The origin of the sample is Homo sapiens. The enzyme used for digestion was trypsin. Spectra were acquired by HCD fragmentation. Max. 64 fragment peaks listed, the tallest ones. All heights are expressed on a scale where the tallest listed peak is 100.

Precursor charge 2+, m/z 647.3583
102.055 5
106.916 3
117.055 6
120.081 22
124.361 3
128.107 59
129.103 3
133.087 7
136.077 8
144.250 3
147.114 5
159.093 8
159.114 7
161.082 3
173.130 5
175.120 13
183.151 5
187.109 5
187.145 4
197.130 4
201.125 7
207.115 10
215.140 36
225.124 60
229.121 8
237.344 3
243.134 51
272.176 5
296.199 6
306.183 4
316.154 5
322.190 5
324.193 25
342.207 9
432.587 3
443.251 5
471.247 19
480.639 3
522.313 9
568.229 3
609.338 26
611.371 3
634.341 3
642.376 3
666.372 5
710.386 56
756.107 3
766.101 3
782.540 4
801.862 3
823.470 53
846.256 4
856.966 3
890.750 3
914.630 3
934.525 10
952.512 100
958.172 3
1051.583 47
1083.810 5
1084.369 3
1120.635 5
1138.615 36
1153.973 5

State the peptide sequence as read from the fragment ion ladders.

Precursor m/z = 647.3583, charge = 2+, neutral mass = 1292.702 Da.

y series, read from the C-terminus, starting from water plus a proton (19.018):
y1 175.120: +156.102 = R
y2 322.190: +147.070 = F
y 609.338: +287.148 = a gap that fits M + R (order open)
y 710.386: +101.048 = T
y 823.470: +113.084 = L/I
y 952.512: +129.042 = E
y 1051.583: +99.071 = V
y 1138.615: +87.032 = S
Difference between MH+ and the last y ion: 155.09 = L/I with the terminal +42.01

Reading the b ions from the N-terminus, with a proton (1.007) as the start:
b2 243.134: +242.127 = a gap that fits E + L/I, or K + N (order open)
b3 342.207: +99.073 = V
b4 471.247: +129.040 = E

Partial sequence: (ac)-LSVELT<gap 287.148>FR. Each L may be isoleucine.

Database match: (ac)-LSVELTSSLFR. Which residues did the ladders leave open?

287.148 = SSL (calculated 287.148)
Calculated mass 1292.698 Da; observed 1292.702 Da.

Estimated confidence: 0.99
Ion assignments: 952.512 (y_8) | 225.124 (b_2-H2O) | 128.107 (a_1) | 710.386 (y_6) | 823.470 (y_7) | 243.134 (b_2) | 1051.583 (y_9) | 1138.615 (y_10) | 215.140 (a_2) | 609.338 (y_5) | 324.193 (b_3-H2O) | 120.081 (immonium F) | 471.247 (b_4) | 175.120 (y_1) | 342.207 (b_3) | 229.121 (VE internal) | 201.125 (SL internal) | 159.114 (SV-CO internal) | 316.154 (SVE internal) | 322.190 (y_2) | 187.109 (SV internal) | 443.251 (a_4) | 173.130 (SL-CO internal) | 102.055 (immonium E)